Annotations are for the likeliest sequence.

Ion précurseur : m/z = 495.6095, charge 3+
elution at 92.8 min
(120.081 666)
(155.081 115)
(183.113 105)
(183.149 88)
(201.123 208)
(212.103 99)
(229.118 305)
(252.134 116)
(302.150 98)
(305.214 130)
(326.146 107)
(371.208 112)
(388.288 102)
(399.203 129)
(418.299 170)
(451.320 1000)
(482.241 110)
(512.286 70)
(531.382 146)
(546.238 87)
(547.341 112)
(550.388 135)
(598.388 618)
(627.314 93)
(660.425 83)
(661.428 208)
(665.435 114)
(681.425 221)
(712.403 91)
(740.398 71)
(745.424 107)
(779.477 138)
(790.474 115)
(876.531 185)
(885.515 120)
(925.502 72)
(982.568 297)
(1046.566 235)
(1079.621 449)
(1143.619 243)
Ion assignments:
- 451.32: y1
- 598.39: y2
- 745.42: y3
- 1046.57: y6
- 1143.62: y7
- 229.12: b2
- 740.40: b7
- 681.43: y3-CH4SO
- 885.52: y5-CH4SO
- 982.57: y6-CH4SO
- 1079.62: y7-CH4SO
- 201.12: a2
- 712.40: a7
- 155.08: PG internal
- 252.13: PPG internal
- 302.15: PGF internal
- 399.20: PPGF internal
- 546.24: PPGFM[Oxidation] internal
- 120.08: immonium F
- 305.21: cleaved tag
Sequence: LDLPPGFM[Oxidation]FK[TMTpro], confident
Modifications: oxidation on M8 and a TMTpro tag on K10
Theoretical neutral mass: 1483.8070 Da
Precursor mass error: -0.2 ppm
Cleavages seen: 6 of 9
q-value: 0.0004
Protein: Myc box-dependent-interacting protein 1 (Bin1, O08839)
Residues: 510-519
Neutral mass: 1483.807 Da

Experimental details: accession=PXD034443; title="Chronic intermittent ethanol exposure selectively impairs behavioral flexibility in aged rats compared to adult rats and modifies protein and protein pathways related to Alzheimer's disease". This sample is of Rattus norvegicus origin. Sample details: material: hippocampus; time: young adult (8 weeks old at start); tmt mix: ethanol gavage and water gavage rats; fraction: 6. The protein sample was treated with trypsin for digestion. What were the spectra measured on? Q Exactive HF.